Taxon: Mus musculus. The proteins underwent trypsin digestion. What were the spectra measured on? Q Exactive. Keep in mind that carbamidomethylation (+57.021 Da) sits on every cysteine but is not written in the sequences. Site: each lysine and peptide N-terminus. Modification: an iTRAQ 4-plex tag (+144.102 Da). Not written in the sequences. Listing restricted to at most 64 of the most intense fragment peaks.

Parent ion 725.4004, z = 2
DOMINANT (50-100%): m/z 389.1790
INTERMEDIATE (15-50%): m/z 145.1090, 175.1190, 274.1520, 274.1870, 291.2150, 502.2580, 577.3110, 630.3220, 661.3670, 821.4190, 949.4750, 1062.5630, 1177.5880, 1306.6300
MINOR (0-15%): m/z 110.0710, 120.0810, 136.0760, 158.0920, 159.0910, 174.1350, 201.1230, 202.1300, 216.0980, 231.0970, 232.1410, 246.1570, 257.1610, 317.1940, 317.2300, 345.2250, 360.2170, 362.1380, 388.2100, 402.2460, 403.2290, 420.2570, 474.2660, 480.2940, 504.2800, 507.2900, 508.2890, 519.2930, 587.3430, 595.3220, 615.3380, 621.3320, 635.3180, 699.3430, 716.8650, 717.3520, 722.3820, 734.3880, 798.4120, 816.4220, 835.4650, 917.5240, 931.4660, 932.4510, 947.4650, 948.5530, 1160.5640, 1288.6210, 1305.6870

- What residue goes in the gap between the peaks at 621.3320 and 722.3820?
  Gap: 101.0500 | Match: threonine (T) | Residue mass: 101.0477

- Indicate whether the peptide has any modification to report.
  No reportable modification.

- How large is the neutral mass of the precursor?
  1448.786 Da [(m/z − 1.00728) × 2].

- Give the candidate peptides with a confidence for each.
  GWNILTNSEK
Confidence in the match: near certain
Other possibilities: nothing close

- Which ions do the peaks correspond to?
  [(145.1090, "cleaved tag"), (159.0910, "W immonium"), (174.1350, "a1"), (202.1300, "b1"), (274.1870, "y1-NH3"), (291.2150, "y1"), (360.2170, "a2"), (388.2100, "b2"), (402.2460, "y2-H2O"), (403.2290, "y2-NH3"), (420.2570, "y2"), (502.2580, "b3"), (507.2900, "y3"), (587.3430, "a4"), (615.3380, "b4"), (621.3320, "y4"), (722.3820, "y5"), (835.4650, "y6"), (948.5530, "y7")]

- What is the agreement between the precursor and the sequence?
  Computed m/z 725.4006, giving -0.3 ppm error.

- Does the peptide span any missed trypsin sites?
  No.

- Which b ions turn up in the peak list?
  b1, b2, b3 and b4.

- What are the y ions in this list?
  y1, y2, y3, y4, y5, y6 and y7.